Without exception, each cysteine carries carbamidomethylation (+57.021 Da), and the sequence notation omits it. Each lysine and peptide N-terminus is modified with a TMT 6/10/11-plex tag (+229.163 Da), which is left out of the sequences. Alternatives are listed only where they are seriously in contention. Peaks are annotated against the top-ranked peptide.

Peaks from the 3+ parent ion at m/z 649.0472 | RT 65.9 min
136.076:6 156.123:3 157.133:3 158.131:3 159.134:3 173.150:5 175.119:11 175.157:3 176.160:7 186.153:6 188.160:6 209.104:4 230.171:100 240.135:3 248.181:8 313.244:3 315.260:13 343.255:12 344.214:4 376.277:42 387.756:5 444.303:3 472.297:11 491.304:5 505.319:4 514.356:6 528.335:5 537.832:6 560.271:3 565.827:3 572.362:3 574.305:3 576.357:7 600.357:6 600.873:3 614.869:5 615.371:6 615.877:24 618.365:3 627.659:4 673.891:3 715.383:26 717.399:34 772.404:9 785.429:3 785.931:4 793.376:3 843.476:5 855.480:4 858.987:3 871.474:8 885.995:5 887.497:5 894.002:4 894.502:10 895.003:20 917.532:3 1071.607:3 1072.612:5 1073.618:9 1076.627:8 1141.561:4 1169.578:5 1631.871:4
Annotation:
y1	376.277
y2	491.304
y4	717.399
y5 2+	537.832
y7 2+	615.877
b1	343.255
b2	472.297
b3	600.357
b4	715.383
b5	772.404
b6	871.474
b7 2+	614.869
b10 2+	785.429
a1	315.260
a2	444.303
a3	572.362
a6	843.476
int GVK	514.356
cleaved tag	230.171
b7 2+ 13C	615.371
b10 2+ 13C	785.931
Possible peptides:
1. IEQDGVKPEDK (99%)
PTMs: only the fixed ones
Molecular formula: C77[13C]12H148N17[15N]3O27
Theoretical neutral mass: 1944.1136 Da
Precursor mass error: +3.1 ppm
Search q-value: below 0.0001
From protein: Neuromodulin (Gap43, P06837)
Stretches of unproven order: P8-E9

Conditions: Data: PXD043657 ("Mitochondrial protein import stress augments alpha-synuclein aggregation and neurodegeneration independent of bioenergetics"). Derived from Mus musculus. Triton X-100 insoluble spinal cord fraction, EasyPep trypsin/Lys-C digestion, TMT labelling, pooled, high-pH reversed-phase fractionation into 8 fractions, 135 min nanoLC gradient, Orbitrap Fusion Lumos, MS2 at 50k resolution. Recorded for this sample: material: spinal cord, Triton X-100 insoluble fraction; extract: 0.5% Triton X-100 insoluble fraction. Digestion of the proteins employed trypsin. Measured on Orbitrap Fusion Lumos.